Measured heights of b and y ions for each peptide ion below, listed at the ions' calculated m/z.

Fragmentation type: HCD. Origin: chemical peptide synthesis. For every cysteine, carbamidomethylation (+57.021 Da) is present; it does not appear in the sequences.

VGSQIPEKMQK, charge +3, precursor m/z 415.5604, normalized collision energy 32
{147.113, 7} (y1)
{157.097, 8} (b2)
{244.129, 1} (b3)
{275.171, 5} (y2)
{372.188, 4} (b4)
{380.705, 13} (y6 2+)
{406.212, 12} (y3)
{437.247, 2} (y7 2+)
{485.272, 1} (b5)
{501.276, 1} (y8 2+)
{534.307, 13} (y4)
{544.792, 2} (y9 2+)
{573.303, 7} (y10 2+)
{663.349, 5} (y5)
{711.367, 1} (b7)
{760.402, 100} (y6)
{873.486, 10} (y7)
{1001.545, 1} (y8)

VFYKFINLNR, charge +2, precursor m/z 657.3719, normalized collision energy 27
{175.119, 11} (y1)
{247.144, 42} (b2)
{289.162, 5} (y2)
{402.246, 4} (y3)
{410.207, 11} (b3)
{452.772, 19} (y7 2+)
{516.289, 20} (y4)
{534.303, 65} (y8 2+)
{538.302, 7} (b4)
{607.838, 36} (y9 2+)
{629.373, 41} (y5)
{685.371, 13} (b5)
{776.441, 100} (y6)
{798.455, 5} (b6)
{904.536, 34} (y7)
{1067.600, 36} (y8)

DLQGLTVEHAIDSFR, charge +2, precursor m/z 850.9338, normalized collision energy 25
{175.119, 13} (y1)
{229.118, 11} (b2)
{357.177, 14} (b3)
{409.219, 76} (y3)
{414.198, 42} (b4)
{524.246, 25} (y4)
{527.282, 30} (b5)
{587.796, 9} (y10 2+)
{628.330, 13} (b6)
{637.330, 18} (y5)
{644.338, 18} (y11 2+)
{672.849, 38} (y12 2+)
{708.367, 29} (y6)
{727.398, 8} (b7)
{736.878, 51} (y13 2+)
{793.420, 41} (y14 2+)
{845.426, 52} (y7)
{856.441, 10} (b8)
{974.469, 72} (y8)
{993.500, 14} (b9)
{1064.537, 12} (b10)
{1073.537, 51} (y9)
{1174.585, 100} (y10)
{1177.621, 14} (b11)
{1287.669, 9} (y11)
{1292.648, 44} (b12)
{1344.691, 47} (y12)
{1379.680, 4} (b13)
{1472.749, 7} (y13)

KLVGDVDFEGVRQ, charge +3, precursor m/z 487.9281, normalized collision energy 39
{147.076, 11} (y1)
{230.137, 1} (y4 2+)
{242.186, 5} (b2)
{303.178, 13} (y2)
{341.255, 12} (b3)
{368.193, 1} (y6 2+)
{398.276, 3} (b4)
{402.246, 7} (y3)
{459.267, 100} (y4)
{513.303, 26} (b5)
{588.310, 43} (y5)
{612.372, 9} (b6)
{727.398, 29} (b7)
{735.378, 14} (y6)
{850.405, 4} (y7)
{874.467, 4} (b8)

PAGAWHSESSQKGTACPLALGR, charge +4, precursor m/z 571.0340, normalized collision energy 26
{169.097, 31} (b2)
{175.119, 14} (y1)
{226.119, 9} (b3)
{232.140, 12} (y2)
{297.156, 22} (b4)
{310.651, 20} (b6 2+)
{313.703, 54} (y6 2+)
{345.224, 18} (y3)
{354.167, 17} (b7 2+)
{393.718, 8} (y7 2+)
{416.262, 63} (y4)
{418.688, 13} (b8 2+)
{462.204, 7} (b9 2+)
{475.557, 8} (b14 3+)
{499.236, 22} (b15 3+)
{529.346, 18} (y5)
{552.579, 66} (b16 3+)
{584.930, 18} (b17 3+)
{600.300, 19} (y17 3+)
{620.294, 19} (b6)
{626.398, 100} (y6)
{646.304, 23} (b19 3+)
{662.327, 21} (y18 3+)
{679.864, 10} (y13 2+)
{686.006, 18} (y19 3+)
{705.013, 84} (y20 3+)
{723.380, 22} (y14 2+)
{728.692, 82} (y21 3+)
{748.350, 17} (b15 2+)
{787.901, 13} (y15 2+)
{828.365, 25} (b16 2+)
{831.417, 29} (y16 2+)

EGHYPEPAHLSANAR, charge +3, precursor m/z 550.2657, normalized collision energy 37
{175.119, 20} (y1)
{246.156, 5} (y2)
{324.130, 60} (b3)
{384.709, 47} (y7 2+)
{420.228, 7} (y8 2+)
{431.236, 9} (y4)
{441.193, 14} (b8 2+)
{468.754, 57} (y9 2+)
{487.194, 20} (b4)
{509.723, 4} (b9 2+)
{518.268, 100} (y5)
{533.275, 3} (y10 2+)
{581.802, 17} (y11 2+)
{584.246, 4} (b5)
{631.352, 94} (y6)
{663.333, 5} (y12 2+)
{713.289, 11} (b6)
{768.411, 27} (y7)
{839.448, 12} (y8)
{881.379, 14} (b8)
{936.501, 36} (y9)
{1065.544, 7} (y10)

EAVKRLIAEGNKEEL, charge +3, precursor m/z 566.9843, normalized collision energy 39
{132.102, 100} (y1)
{201.087, 73} (b2)
{505.803, 7} (b9 2+)
{518.282, 12} (y4)
{584.352, 12} (b5)
{591.336, 18} (b11 2+)
{655.383, 15} (b12 2+)
{689.346, 14} (y6)
{700.399, 9} (y12 2+)
{749.933, 7} (y13 2+)
{810.520, 15} (b7)
{881.557, 13} (b8)
{1010.599, 15} (b9)
{1181.664, 15} (b11)

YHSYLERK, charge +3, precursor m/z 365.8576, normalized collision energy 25
{147.113, 100} (y1)
{152.111, 47} (y2 2+)
{301.130, 43} (b2)
{388.162, 23} (b3)
{398.222, 64} (y6 2+)
{432.257, 53} (y3)
{466.751, 87} (y7 2+)
{475.230, 26} (b7 2+)
{545.341, 55} (y4)
{664.309, 26} (b5)
{795.436, 25} (y6)

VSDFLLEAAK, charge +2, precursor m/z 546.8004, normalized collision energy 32
{147.113, 26} (y1)
{187.108, 34} (b2)
{218.150, 10} (y2)
{289.187, 22} (y3)
{302.135, 11} (b3)
{418.230, 19} (y4)
{531.314, 40} (y5)
{644.398, 42} (y6)
{791.466, 32} (y7)
{906.493, 70} (y8)
{993.525, 100} (y9)

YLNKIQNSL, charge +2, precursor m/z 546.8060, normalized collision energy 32
{132.102, 37} (y1)
{219.134, 66} (y2)
{277.155, 71} (b2)
{333.177, 15} (y3)
{380.721, 3} (b6 2+)
{391.198, 21} (b3)
{437.743, 5} (b7 2+)
{461.235, 22} (y4)
{465.274, 1} (y8 2+)
{481.259, 6} (b8 2+)
{519.293, 18} (b4)
{574.320, 11} (y5)
{632.377, 31} (b5)
{702.414, 21} (y6)
{760.435, 24} (b6)
{816.457, 100} (y7)
{874.478, 12} (b7)
{929.541, 22} (y8)
{961.510, 5} (b8)

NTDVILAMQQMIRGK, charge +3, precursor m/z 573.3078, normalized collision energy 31
{147.113, 19} (y1)
{204.134, 13} (y2)
{216.098, 58} (b2)
{331.125, 19} (b3)
{360.235, 22} (y3)
{430.193, 9} (b4)
{430.742, 8} (y7 2+)
{473.319, 19} (y4)
{496.262, 20} (y8 2+)
{531.781, 40} (y9 2+)
{588.323, 100} (y10 2+)
{604.360, 31} (y5)
{644.865, 87} (y11 2+)
{694.399, 42} (y12 2+)
{727.398, 4} (b7)
{732.419, 47} (y6)
{751.913, 69} (y13 2+)
{802.437, 19} (y14 2+)
{858.439, 4} (b8)
{860.477, 39} (y7)
{991.518, 30} (y8)
{1062.555, 45} (y9)
{1175.639, 22} (y10)

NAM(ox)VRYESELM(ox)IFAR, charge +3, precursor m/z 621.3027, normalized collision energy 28
{175.119, 36} (y1)
{186.087, 26} (b2)
{246.156, 13} (y2)
{333.123, 11} (b3)
{383.718, 13} (y6 2+)
{393.224, 60} (y3)
{506.309, 100} (y4)
{548.740, 8} (b9 2+)
{605.282, 14} (b10 2+)
{653.344, 94} (y5)
{715.858, 13} (y11 2+)
{765.393, 38} (y12 2+)
{766.428, 36} (y6)
{838.910, 99} (y13 2+)
{874.429, 12} (y14 2+)
{880.398, 53} (b7)
{982.503, 25} (y8)
{1096.473, 49} (b9)